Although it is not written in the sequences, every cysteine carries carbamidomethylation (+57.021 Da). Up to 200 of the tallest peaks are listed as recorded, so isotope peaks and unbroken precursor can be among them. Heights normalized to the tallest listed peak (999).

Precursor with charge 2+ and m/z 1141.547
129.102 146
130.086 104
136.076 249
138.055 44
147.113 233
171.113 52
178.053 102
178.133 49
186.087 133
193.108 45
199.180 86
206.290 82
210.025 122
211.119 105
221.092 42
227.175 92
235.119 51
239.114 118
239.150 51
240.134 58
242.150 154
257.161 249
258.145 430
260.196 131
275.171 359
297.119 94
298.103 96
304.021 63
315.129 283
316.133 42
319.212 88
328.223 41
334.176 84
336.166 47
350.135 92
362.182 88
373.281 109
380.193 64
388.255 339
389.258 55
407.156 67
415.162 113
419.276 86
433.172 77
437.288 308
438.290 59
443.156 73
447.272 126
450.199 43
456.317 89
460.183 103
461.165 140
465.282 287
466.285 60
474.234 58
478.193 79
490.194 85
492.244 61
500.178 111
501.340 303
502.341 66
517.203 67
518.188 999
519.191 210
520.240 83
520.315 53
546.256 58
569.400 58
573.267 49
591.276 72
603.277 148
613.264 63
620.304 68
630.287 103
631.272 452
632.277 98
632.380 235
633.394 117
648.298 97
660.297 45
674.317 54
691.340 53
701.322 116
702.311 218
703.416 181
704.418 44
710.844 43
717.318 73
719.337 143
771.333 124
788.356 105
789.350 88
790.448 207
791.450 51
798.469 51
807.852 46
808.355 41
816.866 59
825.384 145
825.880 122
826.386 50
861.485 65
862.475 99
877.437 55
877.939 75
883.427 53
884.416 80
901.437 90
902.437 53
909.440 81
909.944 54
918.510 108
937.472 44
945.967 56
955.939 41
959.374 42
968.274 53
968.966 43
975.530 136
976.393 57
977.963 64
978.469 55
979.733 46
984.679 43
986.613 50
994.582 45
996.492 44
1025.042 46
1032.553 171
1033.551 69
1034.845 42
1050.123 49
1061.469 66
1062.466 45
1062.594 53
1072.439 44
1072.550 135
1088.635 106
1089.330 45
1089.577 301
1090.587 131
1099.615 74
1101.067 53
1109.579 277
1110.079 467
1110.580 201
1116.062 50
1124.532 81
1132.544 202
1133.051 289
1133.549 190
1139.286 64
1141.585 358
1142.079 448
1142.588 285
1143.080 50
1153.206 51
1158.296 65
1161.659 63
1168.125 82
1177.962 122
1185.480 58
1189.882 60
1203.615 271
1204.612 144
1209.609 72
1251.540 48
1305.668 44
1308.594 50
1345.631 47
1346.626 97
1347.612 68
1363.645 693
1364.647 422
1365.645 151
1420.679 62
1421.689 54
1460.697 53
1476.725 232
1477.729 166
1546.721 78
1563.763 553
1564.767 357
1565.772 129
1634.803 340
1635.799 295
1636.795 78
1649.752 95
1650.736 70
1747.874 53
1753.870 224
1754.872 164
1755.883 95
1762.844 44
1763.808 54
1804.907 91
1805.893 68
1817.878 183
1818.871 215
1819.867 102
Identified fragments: y(1) 147.113, y(2) 275.171, y(3) 388.255, y(4) 501.340, y(5) 632.380, y(6) 703.416, y(7) 790.448, y(8) 861.485, y(9) 918.510, y(10) 975.530, y(11) 1032.553, y(12) 1089.577, y(13) 1203.615, y(14) 1363.645, y(15) 1476.725, y(16) 1563.763, y(17) 1634.803, y(18) 1747.874, y(19) 1804.907, b(2) 186.087, b(3) 315.129, b(4) 478.193, b(6) 648.298, b(7) 719.337, y(1)-H2O 129.102, y(1)-NH3 130.086, y(2)-H2O 257.161, y(2)-NH3 258.145, y(12)-NH3 1072.550, y(14)-H2O 1345.631, y(14)-NH3 1346.626, y(16)-NH3 1546.721, b(3)-H2O 297.119, b(3)-NH3 298.103, b(4)-H2O 460.183, b(4)-NH3 461.165, b(5)-H2O 517.203, b(5)-NH3 518.188, b(6)-H2O 630.287, b(6)-NH3 631.272, b(7)-H2O 701.322, b(7)-NH3 702.311, b(8)-H2O 788.356, b(9)-H2O 901.437, b(10)-H2O 1061.469, a(4) 450.199, a(6) 620.304, a(7) 691.340, p-H2O 2+ 1132.544, internal GL 171.113, internal LI-CO 199.180, internal YG 221.092, internal LI 227.175, internal IQ 242.150, internal YGL 334.176, internal GEY 350.135, internal GEYG 407.156, immonium Y 136.076, b(3) 13C 316.133, y(3) 13C 389.258, y(4) 13C 502.341, b(5)-NH3 13C 519.191, b(6)-NH3 13C 632.277, y(6) 13C 704.418, y(7) 13C 791.450, b(9)-H2O 13C 902.437, y(11) 13C 1033.551, b(10)-H2O 13C 1062.466, y(12) 13C 1090.587, p-H2O 2+ 13C 1133.051, p-H2O 2+ 13C2 1133.549, y(13) 13C 1204.612, y(14) 13C 1364.647, y(14) 13C2 1365.645, y(15) 13C 1477.729, y(16) 13C 1564.767, y(16) 13C2 1565.772, y(17) 13C 1635.799, y(17) 13C2 1636.795
Leading candidate: QGEYGLASICNGGGGASAMLIQK (confidence 99%)
PTMs: only the fixed ones; Molecular formula: C95H156N28O33S2; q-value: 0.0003

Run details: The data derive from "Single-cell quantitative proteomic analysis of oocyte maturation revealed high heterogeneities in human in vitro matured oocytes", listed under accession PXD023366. The origin of the sample is Homo sapiens. Single-cell label-free proteomics compared human oocytes at the germinal vesicle (immature) stage with metaphase II oocytes matured in vitro or in vivo, to describe protein changes during maturation and heterogeneity of in vitro matured oocytes. Several oocytes were often taken from the same donor. Sample conditions: material: oocyte (single cell); time: metaphase II; treatment: in vivo maturation. The protease used was trypsin. Fragmentation by HCD; spectra measured on Q Exactive HF.